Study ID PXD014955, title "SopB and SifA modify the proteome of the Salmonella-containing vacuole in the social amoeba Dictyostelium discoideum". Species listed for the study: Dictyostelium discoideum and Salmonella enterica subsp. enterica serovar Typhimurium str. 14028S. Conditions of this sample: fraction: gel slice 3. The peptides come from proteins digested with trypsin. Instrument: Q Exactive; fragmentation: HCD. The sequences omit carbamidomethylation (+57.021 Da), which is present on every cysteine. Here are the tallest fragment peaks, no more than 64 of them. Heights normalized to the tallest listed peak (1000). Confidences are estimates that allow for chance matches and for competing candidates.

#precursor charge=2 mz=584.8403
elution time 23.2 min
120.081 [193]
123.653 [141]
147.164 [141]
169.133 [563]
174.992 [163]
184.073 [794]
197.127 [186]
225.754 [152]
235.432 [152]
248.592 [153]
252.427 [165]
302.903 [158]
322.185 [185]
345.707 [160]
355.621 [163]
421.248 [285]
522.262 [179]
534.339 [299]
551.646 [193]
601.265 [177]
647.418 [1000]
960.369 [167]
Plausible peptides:
- (pyro)-QDVPVIIVFR [good]
Modifications: cyclisation to pyroglutamate on the N-terminus | Elemental formula: C56H89N13O14 | Mass error: +0.7 ppm | Explained intensity: 37% | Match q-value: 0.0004 | Source protein: DNA-directed RNA polymerase II subunit rpb2 (polr2b, Q54J75) | Location: 264-273 | Organism: Dictyostelium discoideum | Neutral mass: 1167.666 Da | Order taken from the database: Q1-V5, F9-R10
Identified fragments:
120.081  imm(F)
322.185  y(2)
421.248  y(3)
522.262  b(5)
534.339  y(4)
647.418  y(5)